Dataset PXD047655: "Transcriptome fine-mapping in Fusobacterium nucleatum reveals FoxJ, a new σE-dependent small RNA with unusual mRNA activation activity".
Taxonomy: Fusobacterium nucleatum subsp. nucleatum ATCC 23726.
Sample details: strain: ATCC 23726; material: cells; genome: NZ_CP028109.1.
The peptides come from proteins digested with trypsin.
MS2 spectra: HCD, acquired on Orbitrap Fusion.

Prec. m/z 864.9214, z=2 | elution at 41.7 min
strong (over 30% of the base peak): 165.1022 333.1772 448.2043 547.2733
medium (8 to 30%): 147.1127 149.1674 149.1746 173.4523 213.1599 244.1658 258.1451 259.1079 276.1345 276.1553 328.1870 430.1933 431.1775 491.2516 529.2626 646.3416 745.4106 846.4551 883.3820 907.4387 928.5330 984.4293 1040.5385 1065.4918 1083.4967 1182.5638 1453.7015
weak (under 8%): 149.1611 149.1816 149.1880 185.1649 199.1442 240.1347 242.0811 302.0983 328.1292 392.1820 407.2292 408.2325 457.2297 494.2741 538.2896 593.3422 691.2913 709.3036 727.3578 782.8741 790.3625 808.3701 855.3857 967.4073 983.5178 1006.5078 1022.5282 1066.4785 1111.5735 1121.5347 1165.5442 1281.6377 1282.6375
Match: FQGGNNAGHTVVVDGEK (prob. 0.99)
Elemental formula: C73H113N23O26; Monoisotopic mass: 1727.8227 Da; Precursor mass error: +3.2 ppm; Cleavages seen: 12 of 16; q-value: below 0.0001; From protein: Adenylosuccinate synthetase (purA, P58793); Protein's organism: Fusobacterium nucleatum; Observed mass: 1727.828 Da; Order taken from the database: F1-Q2, G3-N6
Assignments: y1 = 147.11, y2 = 276.16, y3 = 333.18, y4 = 448.20, y5 = 547.27, y6 = 646.34, y7 = 745.41, y8 = 846.46, y9 = 983.52, y10 = 1040.54, y11 = 1111.57, b2 = 276.13, b9 = 883.38, b10 = 984.43, b11 = 1083.50, b12 = 1182.56, b13 = 1281.64, y2-H2O = 258.15, y4-H2O = 430.19, y4-NH3 = 431.18, y5-H2O = 529.26, y10-H2O = 1022.53, b2-NH3 = 259.11, b10-NH3 = 967.41, b11-H2O = 1065.49, b11-NH3 = 1066.48, b12-NH3 = 1165.54, a9 = 855.39, internal-VV = 199.14, internal-DGE = 302.10, b13 iso1 = 1282.64